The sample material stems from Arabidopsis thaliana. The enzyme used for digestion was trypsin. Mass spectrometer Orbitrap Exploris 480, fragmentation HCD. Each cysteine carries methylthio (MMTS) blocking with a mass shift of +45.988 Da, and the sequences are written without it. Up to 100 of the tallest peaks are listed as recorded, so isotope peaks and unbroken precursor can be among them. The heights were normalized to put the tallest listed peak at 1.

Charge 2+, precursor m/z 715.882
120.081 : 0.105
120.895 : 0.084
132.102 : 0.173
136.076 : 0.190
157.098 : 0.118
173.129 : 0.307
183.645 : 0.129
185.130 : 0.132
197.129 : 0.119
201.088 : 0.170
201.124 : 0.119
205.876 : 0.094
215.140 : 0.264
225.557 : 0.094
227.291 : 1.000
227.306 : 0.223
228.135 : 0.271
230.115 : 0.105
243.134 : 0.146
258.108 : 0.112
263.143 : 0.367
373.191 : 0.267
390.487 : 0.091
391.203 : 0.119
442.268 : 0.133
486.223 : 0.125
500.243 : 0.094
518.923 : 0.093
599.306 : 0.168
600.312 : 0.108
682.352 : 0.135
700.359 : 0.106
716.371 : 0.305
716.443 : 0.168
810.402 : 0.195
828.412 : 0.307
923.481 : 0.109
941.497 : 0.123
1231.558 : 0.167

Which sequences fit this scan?
1. EIAEGVTQIVQML (confidence 99%)

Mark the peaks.
132.102: y1
215.140: a2
243.134: b2
258.108: AEG internal
263.143: y2
373.191: y3-H2O
391.203: y3
442.268: VTQI internal
599.306: b6
600.312: b6 isotope
700.359: b7
810.402: b8-H2O
828.412: b8
923.481: b9-H2O
941.497: b9

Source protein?
BAG family molecular chaperone regulator 7 (BAG7, Q9LVA0), residues 429 to 441; the same sequence is also encoded elsewhere (other genes: 3).

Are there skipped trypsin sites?
No site was missed.

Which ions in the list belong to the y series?
y1, y2 and y3.

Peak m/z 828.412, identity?
Peak m/z 828.412 -> b8: the first 8 residues (EIAEGVTQ), charge 1+.